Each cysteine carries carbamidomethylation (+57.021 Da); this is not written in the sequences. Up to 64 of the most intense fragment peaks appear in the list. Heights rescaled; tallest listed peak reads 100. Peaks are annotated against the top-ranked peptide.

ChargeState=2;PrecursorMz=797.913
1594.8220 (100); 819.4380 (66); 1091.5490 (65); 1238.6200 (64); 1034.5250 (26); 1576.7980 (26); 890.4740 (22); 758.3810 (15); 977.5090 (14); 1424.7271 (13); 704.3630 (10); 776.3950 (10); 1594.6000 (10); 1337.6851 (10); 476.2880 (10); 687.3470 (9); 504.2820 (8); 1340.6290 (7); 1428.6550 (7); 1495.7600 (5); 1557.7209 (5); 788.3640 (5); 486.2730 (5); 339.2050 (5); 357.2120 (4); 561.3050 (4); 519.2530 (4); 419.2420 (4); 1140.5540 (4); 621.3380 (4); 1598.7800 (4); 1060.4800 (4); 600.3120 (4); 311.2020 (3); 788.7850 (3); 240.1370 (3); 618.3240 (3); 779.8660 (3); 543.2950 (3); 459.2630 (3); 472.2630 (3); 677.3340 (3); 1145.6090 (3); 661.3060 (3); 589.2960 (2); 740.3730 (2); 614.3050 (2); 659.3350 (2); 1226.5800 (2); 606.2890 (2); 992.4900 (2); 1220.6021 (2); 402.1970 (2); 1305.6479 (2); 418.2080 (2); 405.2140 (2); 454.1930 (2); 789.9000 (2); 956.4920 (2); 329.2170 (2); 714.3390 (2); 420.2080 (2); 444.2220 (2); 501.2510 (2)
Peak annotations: 419.2420 y3 | 621.3380 y5 | 819.4380 y7 | 890.4740 y8 | 977.5090 y9 | 1034.5250 y10 | 1091.5490 y11 | 1238.6200 y12 | 1337.6851 y13 | 1424.7271 y14 | 1495.7600 y15 | 357.2120 b4 | 504.2820 b5 | 561.3050 b6 | 618.3240 b7 | 776.3950 b9 | 1220.6021 y12-H2O | 240.1370 b3-H2O | 339.2050 b4-H2O | 486.2730 b5-H2O | 543.2950 b6-H2O | 600.3120 b7-H2O | 687.3470 b8-H2O | 758.3810 b9-H2O | 956.4920 b11-H2O | 1305.6479 b14-H2O | 329.2170 a4 | 476.2880 a5 | 1594.8220 precursor | 405.2140 internal-ASVF
Sequences that fit:
- VASVFGGSAPTTTFPR - 99%
Modifications: none
Monoisotopic mass: 1593.8151 Da
Cleavages seen: 11 of 15
Measured neutral mass: 1593.811 Da

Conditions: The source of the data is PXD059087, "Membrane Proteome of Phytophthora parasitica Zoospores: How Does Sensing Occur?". The origin of the sample is Phytophthora nicotianae. Sample conditions: material: zoospore cell body membrane fraction; time: zoospore stage; medium: V8 liquid medium, then 2% water agar for 7 days, zoospores released in water; extract: membrane-enriched (Mem-PER), SDS-PAGE gel band in-gel tryptic digest. The proteins had been digested by trypsin. Recorded on timsTOF Pro.